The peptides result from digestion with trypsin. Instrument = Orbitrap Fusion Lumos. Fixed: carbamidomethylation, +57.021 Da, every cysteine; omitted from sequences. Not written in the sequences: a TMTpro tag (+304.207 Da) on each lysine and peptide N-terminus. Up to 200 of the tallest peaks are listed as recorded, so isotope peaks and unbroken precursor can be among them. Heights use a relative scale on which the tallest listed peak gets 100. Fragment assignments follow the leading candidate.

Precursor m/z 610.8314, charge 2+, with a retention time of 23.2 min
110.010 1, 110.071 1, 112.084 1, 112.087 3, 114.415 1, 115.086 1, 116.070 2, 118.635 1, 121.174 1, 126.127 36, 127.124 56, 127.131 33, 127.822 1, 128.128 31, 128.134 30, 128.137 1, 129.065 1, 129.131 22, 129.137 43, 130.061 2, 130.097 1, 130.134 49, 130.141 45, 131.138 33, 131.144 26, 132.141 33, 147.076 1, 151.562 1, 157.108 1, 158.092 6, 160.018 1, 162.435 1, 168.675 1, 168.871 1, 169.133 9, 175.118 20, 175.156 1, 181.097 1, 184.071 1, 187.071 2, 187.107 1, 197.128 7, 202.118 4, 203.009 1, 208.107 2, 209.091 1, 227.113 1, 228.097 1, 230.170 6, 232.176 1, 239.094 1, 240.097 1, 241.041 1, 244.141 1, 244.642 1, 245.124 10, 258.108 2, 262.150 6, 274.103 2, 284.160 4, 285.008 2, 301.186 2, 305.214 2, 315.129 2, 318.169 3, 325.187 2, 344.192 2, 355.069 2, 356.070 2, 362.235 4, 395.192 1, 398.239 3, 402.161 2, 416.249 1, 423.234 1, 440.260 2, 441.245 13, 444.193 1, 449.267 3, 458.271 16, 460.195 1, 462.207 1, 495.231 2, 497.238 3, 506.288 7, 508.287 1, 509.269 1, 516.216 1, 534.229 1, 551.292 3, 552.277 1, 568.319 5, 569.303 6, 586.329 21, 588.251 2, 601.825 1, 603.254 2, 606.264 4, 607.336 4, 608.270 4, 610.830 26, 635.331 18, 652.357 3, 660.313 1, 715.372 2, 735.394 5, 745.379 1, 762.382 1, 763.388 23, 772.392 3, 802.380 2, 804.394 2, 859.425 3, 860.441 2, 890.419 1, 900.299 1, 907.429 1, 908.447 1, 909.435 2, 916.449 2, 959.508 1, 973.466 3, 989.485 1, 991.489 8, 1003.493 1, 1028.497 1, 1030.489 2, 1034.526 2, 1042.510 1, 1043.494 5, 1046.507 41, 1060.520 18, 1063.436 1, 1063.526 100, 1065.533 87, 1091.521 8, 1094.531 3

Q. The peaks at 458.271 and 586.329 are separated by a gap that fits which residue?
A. The spacing comes out at 128.058. That corresponds to glutamine (Q), residue mass 128.059.

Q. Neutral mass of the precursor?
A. Take the m/z, subtract 1.00728, multiply what remains by 2, and you get 1219.648 Da.

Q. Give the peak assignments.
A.
  112.087 immonium R-NH3
  126.127 reporter ion
  127.124 reporter ion
  127.131 reporter ion
  128.128 reporter ion
  128.134 reporter ion
  128.137 reporter ion
  129.131 reporter ion
  129.137 reporter ion
  130.134 reporter ion
  130.141 reporter ion
  131.138 reporter ion
  131.144 reporter ion
  132.141 reporter ion
  157.108 y1-H2O
  158.092 y1-NH3
  175.118 y1
  244.141 y2-H2O
  245.124 y2-NH3
  262.150 y2
  274.103 internal-SGE
  284.160 internal-PVS
  305.214 tag ion
  315.129 internal-GEQ
  325.187 internal-QPV
  344.192 y3-NH3
  362.235 b1
  402.161 internal-SGEQ
  440.260 y4-H2O
  441.245 y4-NH3
  449.267 b2
  458.271 y4
  506.288 b3
  568.319 y5-H2O
  569.303 y5-NH3
  586.329 y5
  601.825 p-H2O(2+)
  607.336 a4
  610.830 p(2+)
  635.331 b4
  715.372 y6
  735.394 a5
  745.379 b5-H2O
  763.388 b5
  772.392 y7
  859.425 y8
  860.441 b6
  959.508 b7

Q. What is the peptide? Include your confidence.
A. GSGEQPVSR
P(correct): 99%

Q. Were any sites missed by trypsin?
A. None present.

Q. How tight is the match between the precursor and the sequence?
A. The mass error is +0.1 ppm, as the calculated m/z is 610.8314.

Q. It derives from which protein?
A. Sushi domain containing 5 (Susd5, G3UW60), residues 100 to 108.